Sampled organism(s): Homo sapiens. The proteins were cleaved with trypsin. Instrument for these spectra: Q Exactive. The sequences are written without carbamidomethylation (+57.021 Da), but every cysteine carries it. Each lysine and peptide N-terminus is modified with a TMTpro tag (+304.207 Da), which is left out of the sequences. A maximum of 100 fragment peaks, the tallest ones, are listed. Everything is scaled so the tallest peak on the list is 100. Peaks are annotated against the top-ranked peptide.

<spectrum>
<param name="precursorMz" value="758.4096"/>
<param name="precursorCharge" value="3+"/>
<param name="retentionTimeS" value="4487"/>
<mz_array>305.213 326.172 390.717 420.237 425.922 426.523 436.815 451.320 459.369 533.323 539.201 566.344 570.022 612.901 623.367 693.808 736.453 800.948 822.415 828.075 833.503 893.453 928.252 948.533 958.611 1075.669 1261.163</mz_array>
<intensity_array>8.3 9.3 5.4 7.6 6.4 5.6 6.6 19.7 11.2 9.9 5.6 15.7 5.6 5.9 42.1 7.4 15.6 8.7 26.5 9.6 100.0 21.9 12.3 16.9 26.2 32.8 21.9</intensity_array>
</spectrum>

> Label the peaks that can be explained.
y1 +K 451.320 | y2 +D 566.344 | y3 +G 623.367 | y4 +L 736.453 | y5 +P 833.503 | y6 +D 948.533 | b1 +D 420.237 | b2 +I 533.323 | b5 +SSD 822.415 | b6 +A 893.453 | internal LDP 326.172 | tag ion 305.213

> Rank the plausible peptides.
- DISSDAFTALDPLGDK: secure

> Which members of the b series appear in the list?
b1, b2, b5 and b6.

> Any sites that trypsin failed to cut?
Zero missed sites.

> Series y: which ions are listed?
y1, y2, y3, y4, y5 and y6.

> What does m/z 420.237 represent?
Peak at m/z 420.237, assigned b1: the first residue (D), charge 1+.